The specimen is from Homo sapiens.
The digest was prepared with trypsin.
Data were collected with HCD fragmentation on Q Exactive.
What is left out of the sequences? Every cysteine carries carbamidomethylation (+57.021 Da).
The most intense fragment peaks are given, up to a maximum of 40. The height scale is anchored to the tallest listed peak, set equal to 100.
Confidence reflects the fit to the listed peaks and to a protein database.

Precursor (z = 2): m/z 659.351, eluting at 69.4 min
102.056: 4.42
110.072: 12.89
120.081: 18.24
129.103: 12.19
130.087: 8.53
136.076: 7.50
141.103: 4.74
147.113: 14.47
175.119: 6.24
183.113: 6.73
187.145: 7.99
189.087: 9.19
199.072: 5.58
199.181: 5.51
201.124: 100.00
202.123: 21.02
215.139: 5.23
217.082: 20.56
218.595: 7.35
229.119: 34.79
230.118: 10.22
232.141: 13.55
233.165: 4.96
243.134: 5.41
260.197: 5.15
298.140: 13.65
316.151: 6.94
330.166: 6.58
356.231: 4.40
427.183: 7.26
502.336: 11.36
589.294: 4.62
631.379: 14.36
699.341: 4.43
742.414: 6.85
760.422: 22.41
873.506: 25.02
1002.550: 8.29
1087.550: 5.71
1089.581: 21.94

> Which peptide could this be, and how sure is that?
DLSELEEK[GG]LK (near certain)

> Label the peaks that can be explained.
y1 +K 147.113, y2 +L 260.197, y3 +K[GG] 502.336, y4 +E 631.379, y5 +E 760.422, y6 +L 873.506, y7 +E 1002.550, y8 +S 1089.581, b2 +DL 229.119, b3 +S 316.151, y1-H2O 129.103, y1-NH3 130.087, y5-H2O 742.414, b3-H2O 298.140, b4-H2O 427.183, a2 201.124, internal SE-CO 189.087, internal SE-H2O 199.072, internal EL-CO 215.139, internal SE 217.082, internal EL 243.134, internal LSE 330.166, internal K[GG]L 356.231, Imm-E 102.056

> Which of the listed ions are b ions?
b2 and b3.

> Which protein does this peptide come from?
Leucine carboxyl methyltransferase 1 (LCMT1, Q9UIC8), residues 174 to 183.

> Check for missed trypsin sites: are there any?
Zero missed sites.